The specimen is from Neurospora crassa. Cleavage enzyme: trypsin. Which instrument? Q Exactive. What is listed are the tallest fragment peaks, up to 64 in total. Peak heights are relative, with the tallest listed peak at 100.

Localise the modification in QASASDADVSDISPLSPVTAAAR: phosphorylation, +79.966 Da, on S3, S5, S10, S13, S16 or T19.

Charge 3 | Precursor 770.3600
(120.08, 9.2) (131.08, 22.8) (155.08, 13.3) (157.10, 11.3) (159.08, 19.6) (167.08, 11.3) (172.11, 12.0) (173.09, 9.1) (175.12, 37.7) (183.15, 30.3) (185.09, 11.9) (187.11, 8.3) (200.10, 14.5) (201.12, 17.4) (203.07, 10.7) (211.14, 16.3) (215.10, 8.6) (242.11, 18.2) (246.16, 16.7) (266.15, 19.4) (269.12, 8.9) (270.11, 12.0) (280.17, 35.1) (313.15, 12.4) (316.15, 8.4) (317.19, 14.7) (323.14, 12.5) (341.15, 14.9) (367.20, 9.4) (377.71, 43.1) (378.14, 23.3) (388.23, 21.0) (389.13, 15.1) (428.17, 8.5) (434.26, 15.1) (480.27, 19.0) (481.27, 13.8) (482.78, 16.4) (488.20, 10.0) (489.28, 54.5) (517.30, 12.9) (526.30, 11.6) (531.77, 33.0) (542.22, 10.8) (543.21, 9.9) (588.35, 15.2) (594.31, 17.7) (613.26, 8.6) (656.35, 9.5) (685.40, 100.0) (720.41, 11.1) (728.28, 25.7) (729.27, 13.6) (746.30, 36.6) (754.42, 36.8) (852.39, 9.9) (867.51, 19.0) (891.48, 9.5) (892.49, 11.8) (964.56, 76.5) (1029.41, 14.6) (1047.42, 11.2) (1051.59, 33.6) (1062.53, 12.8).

A fit to y10++ at 531.77, y8+ at 852.39 and y10+ at 1062.53 is obtained with S16 and not with S13. It is S16, and not T19, that fits y5+ at 489.28, y6+ at 588.35 and y7+ at 685.40. The ions y10++ at 531.77, b11+ at 1047.42 and y10+ at 1062.53 fit S16 and not S10. The modification is assigned to S16: QASASDADVSDISPLS(ph)PVTAAAR.

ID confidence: 99%
Fragment ions:
175.12 y1+
246.16 y2+
317.19 y3+
388.23 y4+
489.28 y5+
588.35 y6+
685.40 y7+
852.39 y8+
1062.53 y10+
531.77 y10++
200.10 b2+
746.30 b8+
1047.42 b11+
754.42 y8-H3PO4+
377.71 y8-H3PO4++
867.51 y9-H3PO4+
434.26 y9-H3PO4++
964.56 y10-H3PO4+
482.78 y10-H3PO4++
1051.59 y11-H3PO4+
526.30 y11-H3PO4++
269.12 b3-H2O+
270.11 b3-NH3+
341.15 b4-NH3+
428.17 b5-NH3+
542.22 b6-H2O+
543.21 b6-NH3+
613.26 b7-H2O+
728.28 b8-H2O+
729.27 b8-NH3+
1029.41 b11-H2O+
172.11 a2+
131.08 AS-CO internal
155.08 TA-H2O internal
157.10 SP-CO internal
159.08 AS internal
167.08 SP-H2O internal
173.09 TA internal
183.15 PL-CO internal
185.09 SP internal
187.11 VS internal
201.12 IS internal
203.07 SD internal
211.14 PL internal
215.10 DV internal
316.15 SDI internal
378.14 PLS(ph) internal
389.13 SDAD internal